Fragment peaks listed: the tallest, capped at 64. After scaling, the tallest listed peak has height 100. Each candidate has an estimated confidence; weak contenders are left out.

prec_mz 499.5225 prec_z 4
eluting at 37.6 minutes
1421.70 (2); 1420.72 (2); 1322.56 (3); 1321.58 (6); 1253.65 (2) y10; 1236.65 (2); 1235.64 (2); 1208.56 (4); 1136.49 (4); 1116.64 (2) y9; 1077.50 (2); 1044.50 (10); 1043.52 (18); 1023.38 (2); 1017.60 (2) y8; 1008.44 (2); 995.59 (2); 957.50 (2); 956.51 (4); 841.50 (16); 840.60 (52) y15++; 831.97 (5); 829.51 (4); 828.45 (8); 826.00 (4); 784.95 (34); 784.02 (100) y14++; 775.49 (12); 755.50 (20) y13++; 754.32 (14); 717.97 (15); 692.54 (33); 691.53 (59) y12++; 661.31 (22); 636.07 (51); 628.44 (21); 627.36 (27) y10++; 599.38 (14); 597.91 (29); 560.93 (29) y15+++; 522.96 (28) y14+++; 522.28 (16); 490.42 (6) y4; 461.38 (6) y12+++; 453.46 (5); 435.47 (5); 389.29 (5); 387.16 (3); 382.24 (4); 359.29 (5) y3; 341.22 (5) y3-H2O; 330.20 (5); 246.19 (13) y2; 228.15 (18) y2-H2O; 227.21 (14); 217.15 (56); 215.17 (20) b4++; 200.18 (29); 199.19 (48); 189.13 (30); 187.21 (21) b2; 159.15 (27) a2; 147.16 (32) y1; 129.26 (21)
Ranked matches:
1. VSELGQGAHVEREIMLVK: near certain, 99%
PTMs: none; Chemical formula: C86H147N25O27S; Theoretical neutral mass: 1994.0619 Da; Precursor mass error: -0.5 ppm; Backbone bonds with an ion: 12 of 17

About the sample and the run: The peptides come from proteins digested with trypsin. Fragmentation: HCD; instrument: Orbitrap Fusion. Fragment m/z values are accurate only to about 0.5.